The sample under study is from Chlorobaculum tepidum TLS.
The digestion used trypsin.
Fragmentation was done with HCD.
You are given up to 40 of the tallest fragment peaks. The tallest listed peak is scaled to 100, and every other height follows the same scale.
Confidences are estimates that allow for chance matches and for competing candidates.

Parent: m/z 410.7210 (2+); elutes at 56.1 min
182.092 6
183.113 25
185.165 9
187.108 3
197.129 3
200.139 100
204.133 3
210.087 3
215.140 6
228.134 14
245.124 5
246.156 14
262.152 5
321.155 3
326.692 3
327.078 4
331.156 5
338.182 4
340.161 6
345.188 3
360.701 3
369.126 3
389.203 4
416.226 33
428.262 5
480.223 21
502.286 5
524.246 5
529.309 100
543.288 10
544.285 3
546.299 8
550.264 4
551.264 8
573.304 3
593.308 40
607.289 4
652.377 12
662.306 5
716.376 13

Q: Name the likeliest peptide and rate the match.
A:
- NILAM[Oxidation]SR: secure

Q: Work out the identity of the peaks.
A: y2 at 262.152; y4 at 480.223; y5 at 593.308; b2 at 228.134; y2-NH3 at 245.124; y4-CH4SO at 416.226; y5-CH4SO at 529.309; y6-NH3++ at 345.188; a2 at 200.139